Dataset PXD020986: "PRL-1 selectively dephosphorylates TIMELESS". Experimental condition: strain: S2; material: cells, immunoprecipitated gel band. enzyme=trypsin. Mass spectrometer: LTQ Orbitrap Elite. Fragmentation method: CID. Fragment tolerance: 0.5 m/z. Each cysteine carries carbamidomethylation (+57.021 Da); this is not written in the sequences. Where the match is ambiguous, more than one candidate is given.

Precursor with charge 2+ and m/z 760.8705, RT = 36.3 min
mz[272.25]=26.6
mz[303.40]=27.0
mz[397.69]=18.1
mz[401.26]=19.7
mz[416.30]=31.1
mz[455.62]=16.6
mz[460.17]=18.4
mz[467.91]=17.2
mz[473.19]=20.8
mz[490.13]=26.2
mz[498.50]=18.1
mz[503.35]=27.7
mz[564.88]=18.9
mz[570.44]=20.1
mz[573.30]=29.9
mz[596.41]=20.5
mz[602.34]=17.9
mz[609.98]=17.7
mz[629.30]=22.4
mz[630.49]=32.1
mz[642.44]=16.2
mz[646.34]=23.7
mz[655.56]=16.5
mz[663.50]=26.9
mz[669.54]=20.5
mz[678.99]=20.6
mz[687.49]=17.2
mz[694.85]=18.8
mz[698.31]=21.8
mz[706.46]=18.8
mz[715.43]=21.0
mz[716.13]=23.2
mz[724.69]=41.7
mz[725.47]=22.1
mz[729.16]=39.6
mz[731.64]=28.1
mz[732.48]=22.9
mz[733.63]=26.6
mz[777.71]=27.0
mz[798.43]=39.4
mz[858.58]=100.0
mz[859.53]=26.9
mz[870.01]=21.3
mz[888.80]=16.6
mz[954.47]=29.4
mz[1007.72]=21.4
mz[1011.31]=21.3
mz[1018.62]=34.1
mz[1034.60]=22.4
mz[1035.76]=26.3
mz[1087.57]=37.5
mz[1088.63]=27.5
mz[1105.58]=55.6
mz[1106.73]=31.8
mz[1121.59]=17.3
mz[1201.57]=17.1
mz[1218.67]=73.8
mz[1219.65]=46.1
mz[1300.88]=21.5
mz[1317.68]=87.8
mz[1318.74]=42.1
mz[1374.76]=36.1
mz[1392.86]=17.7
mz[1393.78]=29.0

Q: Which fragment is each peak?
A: b(8) at 858.58; b(12) at 1317.68; b(11) at 1218.67; b(10) at 1105.58; b(11) isotope at 1219.65; b(12) isotope at 1318.74; b(10)-H2O at 1087.57; b(13) at 1374.76; b(9) at 1018.62; b(6) at 630.49; b(10) isotope at 1106.73; y(4) at 416.30; b(5) at 573.30; y(5) at 503.35; b(10)-H2O isotope at 1088.63; y(3) at 303.40; b(8) isotope at 859.53; y(6) at 663.50; b(2) at 272.25; y(6)-NH3 at 646.34; b(3) at 401.26; a(6) at 602.34; b(11)-NH3 at 1201.57

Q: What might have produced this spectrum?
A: RDEATGEVCSLVGK (firm)

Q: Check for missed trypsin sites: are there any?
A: 1 altogether: after R1.

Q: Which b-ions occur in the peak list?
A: b2, b3, b5, b6, b8, b9, b10, b11, b12 and b13.

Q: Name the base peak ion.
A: m/z 858.58 represents b(8), namely the first 8 residues (RDEATGEV), charge 1+.

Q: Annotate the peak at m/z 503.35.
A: What appears at m/z 503.35 is y(5), namely the last 5 residues (SLVGK), charge 1+.